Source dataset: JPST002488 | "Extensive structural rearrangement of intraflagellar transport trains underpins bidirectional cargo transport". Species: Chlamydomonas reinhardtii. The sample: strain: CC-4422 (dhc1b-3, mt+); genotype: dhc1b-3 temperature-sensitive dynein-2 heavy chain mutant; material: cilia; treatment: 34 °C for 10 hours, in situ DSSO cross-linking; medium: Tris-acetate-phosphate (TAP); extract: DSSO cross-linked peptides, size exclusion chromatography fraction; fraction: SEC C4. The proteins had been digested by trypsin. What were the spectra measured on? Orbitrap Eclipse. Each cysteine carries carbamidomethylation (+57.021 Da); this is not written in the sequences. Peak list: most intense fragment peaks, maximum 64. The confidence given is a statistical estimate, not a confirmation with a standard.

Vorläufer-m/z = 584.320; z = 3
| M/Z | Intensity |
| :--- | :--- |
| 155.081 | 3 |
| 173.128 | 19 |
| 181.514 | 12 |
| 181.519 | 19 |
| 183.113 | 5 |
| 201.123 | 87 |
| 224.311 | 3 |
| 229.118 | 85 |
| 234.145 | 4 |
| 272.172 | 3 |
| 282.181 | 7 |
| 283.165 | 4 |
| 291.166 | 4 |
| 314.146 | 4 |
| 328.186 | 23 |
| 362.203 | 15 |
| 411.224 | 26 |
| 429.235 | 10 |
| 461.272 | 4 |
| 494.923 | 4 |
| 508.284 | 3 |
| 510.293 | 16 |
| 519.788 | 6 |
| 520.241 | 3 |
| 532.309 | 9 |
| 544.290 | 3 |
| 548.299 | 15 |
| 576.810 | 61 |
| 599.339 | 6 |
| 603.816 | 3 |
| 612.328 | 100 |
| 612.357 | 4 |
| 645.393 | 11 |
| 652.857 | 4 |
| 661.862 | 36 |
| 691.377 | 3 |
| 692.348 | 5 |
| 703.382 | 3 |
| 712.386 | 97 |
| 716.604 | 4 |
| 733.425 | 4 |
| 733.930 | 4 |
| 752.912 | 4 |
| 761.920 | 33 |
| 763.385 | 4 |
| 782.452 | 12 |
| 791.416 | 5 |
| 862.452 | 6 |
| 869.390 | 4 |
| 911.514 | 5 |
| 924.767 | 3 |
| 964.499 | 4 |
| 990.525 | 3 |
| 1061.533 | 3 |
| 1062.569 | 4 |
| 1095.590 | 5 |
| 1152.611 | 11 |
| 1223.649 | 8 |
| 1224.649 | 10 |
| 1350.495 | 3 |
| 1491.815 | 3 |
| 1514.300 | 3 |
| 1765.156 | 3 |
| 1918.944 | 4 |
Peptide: DLVTVAGGGAQHLAVAGSK (firm, 99%)
Calculated mass: 1749.9373 Da
Explained intensity: 81%
Bond coverage: 14 of 18
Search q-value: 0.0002
From protein: Heterokaryon incompatibility domain-containing protein (CHLRE_05g245700v5, A0A2K3DS63)
Observed mass: 1749.938 Da
Order not shown by the fragments: D1-L2, G9-Q11, S18-K19
Fragment assignments:
201.123,a2
229.118,b2
234.145,y2
291.166,y3
314.146,int. GGAQ
328.186,b3
362.203,y4
411.224,b4-H2O
429.235,b4
461.272,y5
508.284,y17+++
510.293,b5-H2O
519.788,y11++
532.309,y6
548.299,y12++
576.810,y13++
599.339,b6
603.816,y14-NH3++
612.328,y14++
645.393,y7
652.857,y15-H2O++
661.862,y15++
703.382,y16-H2O++
712.386,y16++
752.912,y17-H2O++
761.920,y17++
782.452,y8
1095.590,y12
1152.611,y13
1223.649,y14
1224.649,y14 iso1